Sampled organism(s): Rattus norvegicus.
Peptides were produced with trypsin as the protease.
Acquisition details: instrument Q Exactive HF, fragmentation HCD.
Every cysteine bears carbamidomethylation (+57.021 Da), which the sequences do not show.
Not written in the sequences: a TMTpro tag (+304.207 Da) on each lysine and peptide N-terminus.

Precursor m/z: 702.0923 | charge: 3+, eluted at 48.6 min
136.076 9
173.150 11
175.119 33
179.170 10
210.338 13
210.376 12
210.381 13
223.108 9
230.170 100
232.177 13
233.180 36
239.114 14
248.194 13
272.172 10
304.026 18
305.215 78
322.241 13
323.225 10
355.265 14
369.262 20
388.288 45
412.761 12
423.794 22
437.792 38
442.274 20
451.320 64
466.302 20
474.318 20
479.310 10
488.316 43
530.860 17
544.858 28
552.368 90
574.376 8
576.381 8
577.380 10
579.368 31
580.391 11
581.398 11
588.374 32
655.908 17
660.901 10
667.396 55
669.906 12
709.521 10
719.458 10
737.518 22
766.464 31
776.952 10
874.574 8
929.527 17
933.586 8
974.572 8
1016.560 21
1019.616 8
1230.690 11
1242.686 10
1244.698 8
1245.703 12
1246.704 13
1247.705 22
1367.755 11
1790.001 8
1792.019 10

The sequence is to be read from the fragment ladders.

With a charge of 3+, the precursor at m/z 702.0923 amounts to 2103.255 Da as a neutral molecule.

Beginning at water plus a proton (19.018), read the y ions from the C-terminus:
y1 451.320: +432.302 = K(+304.21)
y2 552.368: +101.048 = T
y3 667.396: +115.028 = D
y4 766.464: +99.068 = V
y5 929.527: +163.063 = Y
y6 1016.560: +87.033 = S
y8 1230.690: +214.130 = a mass that would fit L/I + T
y9 1367.755: +137.065 = H
Going from the last y ion to the whole peptide (MH+): 736.51 = K(+304.21) with the terminal +304.21

b fragments, read from the N-terminus, starting with one proton (1.007):
b1 737.518: +736.511 = K(+304.21) with the terminal +304.21
b2 874.574: +137.056 = H

Together the steps give KH{214.130}SYVDTK, with each open stretch written as its mass.

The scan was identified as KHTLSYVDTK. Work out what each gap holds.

The gap of 214.130 is TL, calculated 214.132.
Total: 2103.251 Da calculated, 2103.255 Da from the precursor.

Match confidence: 99%
Identified fragments: 451.320 is y1, 552.368 is y2, 667.396 is y3, 766.464 is y4, 929.527 is y5, 1016.560 is y6, 1230.690 is y8, 1367.755 is y9, 737.518 is b1, 369.262 is b1(2+), 874.574 is b2, 437.792 is b2(2+), 488.316 is b3(2+), 544.858 is b4(2+), 588.374 is b5(2+), 669.906 is b6(2+), 776.952 is b8(2+), 479.310 is b3-H2O(2+), 579.368 is b5-H2O(2+), 660.901 is b6-H2O(2+), 709.521 is a1, 239.114 is HT internal, 136.076 is imm Y, 305.215 is whole tag